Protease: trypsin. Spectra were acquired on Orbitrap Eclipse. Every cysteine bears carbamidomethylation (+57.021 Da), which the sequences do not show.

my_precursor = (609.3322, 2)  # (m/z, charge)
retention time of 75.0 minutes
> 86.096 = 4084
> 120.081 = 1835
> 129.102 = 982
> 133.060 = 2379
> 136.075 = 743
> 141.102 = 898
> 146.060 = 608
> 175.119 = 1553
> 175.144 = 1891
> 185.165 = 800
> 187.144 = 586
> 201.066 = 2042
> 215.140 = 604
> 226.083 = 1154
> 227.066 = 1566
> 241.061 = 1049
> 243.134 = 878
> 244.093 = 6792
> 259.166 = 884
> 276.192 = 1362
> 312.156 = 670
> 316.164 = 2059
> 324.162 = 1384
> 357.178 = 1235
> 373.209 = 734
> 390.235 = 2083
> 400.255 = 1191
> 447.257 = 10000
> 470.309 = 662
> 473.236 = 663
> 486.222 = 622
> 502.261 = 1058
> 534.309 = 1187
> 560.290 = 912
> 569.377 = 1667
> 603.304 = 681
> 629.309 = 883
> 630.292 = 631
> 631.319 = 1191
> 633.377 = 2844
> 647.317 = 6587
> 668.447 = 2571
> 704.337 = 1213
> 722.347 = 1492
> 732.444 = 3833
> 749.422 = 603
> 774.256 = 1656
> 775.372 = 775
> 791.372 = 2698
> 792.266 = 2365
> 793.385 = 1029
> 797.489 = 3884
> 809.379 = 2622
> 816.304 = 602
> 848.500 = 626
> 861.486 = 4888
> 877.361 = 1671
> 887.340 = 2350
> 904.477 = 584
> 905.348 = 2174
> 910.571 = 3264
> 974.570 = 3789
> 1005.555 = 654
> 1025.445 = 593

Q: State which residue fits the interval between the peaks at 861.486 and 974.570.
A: gap=113.084; residue=leucine or isoleucine (L/I); residue mass=113.084

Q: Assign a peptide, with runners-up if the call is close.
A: DQLEVVM[Oxidation]LVR (0.99)

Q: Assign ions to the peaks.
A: 175.119 y1 | 534.309 y4 | 633.377 y5 | 732.444 y6 | 861.486 y7 | 974.570 y8 | 244.093 b2 | 357.178 b3 | 486.222 b4 | 470.309 y4-CH4SO | 569.377 y5-CH4SO | 668.447 y6-CH4SO | 797.489 y7-CH4SO | 910.571 y8-CH4SO | 226.083 b2-H2O | 227.066 b2-NH3 | 86.096 immonium L/I

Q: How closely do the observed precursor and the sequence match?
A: +1.1 ppm, based on a calculated m/z of 609.3316.